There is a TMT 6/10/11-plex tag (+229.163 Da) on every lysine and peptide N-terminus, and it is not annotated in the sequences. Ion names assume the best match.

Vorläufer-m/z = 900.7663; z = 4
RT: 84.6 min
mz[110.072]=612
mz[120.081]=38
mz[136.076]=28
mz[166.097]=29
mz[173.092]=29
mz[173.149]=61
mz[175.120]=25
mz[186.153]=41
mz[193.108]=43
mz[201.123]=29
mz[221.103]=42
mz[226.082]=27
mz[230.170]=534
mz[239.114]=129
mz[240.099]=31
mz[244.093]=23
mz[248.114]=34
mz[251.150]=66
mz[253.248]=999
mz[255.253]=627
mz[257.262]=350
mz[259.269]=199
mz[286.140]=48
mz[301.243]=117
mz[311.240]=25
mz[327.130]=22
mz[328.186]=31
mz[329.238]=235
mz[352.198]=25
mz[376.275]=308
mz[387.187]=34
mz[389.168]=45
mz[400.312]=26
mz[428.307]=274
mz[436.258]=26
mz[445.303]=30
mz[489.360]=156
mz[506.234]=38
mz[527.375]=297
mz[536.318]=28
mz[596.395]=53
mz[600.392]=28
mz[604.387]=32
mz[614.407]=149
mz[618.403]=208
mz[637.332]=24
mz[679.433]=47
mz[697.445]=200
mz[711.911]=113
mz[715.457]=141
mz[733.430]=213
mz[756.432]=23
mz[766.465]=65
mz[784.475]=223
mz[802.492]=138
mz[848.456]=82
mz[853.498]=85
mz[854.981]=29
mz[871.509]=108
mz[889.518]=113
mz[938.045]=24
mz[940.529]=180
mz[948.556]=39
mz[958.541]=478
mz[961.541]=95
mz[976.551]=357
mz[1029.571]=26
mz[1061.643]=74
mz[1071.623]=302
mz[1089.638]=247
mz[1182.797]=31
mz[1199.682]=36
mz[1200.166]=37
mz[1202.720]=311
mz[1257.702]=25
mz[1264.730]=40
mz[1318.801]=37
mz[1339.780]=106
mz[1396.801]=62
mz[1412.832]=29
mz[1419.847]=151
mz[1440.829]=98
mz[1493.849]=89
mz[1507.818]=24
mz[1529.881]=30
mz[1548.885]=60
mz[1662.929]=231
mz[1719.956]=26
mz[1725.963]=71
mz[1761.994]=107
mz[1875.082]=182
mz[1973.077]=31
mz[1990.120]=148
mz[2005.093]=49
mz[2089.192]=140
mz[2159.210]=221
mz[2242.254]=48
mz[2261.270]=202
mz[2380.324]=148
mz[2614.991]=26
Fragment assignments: 376.275 (y1) | 489.360 (y2) | 618.403 (y3) | 733.430 (y4) | 848.456 (y5) | 961.541 (y6) | 1318.801 (y7) | 1419.847 (y8) | 1548.885 (y9) | 1662.929 (y10) | 1761.994 (y11) | 1875.082 (y12) | 938.045 (y12++) | 1990.120 (y13) | 2089.192 (y14) | 2261.270 (y16) | 329.238 (b1) | 428.307 (b2) | 527.375 (b3) | 614.407 (b4) | 715.457 (b5) | 802.492 (b6) | 889.518 (b7) | 976.551 (b8) | 1089.638 (b9) | 1202.720 (b10) | 1339.780 (b11) | 1440.829 (b12) | 756.432 (b13++) | 1725.963 (b15) | 600.392 (y3-H2O) | 1973.077 (y13-NH3) | 2380.324 (y17-H2O) | 596.395 (b4-H2O) | 697.445 (b5-H2O) | 784.475 (b6-H2O) | 871.509 (b7-H2O) | 958.541 (b8-H2O) | 1071.623 (b9-H2O) | 711.911 (b12-H2O++) | 301.243 (a1) | 400.312 (a2) | 948.556 (a8) | 1061.643 (a9) | 1412.832 (a12) | 173.092 (internal-TA) | 201.123 (internal-SL) | 221.103 (internal-HT-H2O) | 226.082 (internal-NE-H2O) | 239.114 (internal-HT) | 244.093 (internal-NE) | 251.150 (internal-LH) | 286.140 (internal-AVD) | 328.186 (internal-VDL) | 352.198 (internal-LHT) | 387.187 (internal-TAVD) | 110.072 (imm. H) | 230.170 (whole tag)
Best candidate: VVVSTSSSLLHTAVDLVNETKLDDEIK (confidence 0.99)
Mods: only the fixed ones
Chemical formula: C150[13C]12H274N35[15N]3O52
Calculated monoisotopic mass: 3599.0278 Da
Error: +2.3 ppm
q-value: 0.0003
Observed mass: 3599.036 Da

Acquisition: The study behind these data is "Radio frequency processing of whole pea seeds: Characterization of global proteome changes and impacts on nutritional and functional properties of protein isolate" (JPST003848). organism=Lathyrus oleraceus subsp. oleraceus. The sample: material: seed protein isolate. Digested with trypsin. Recorded on Q Exactive.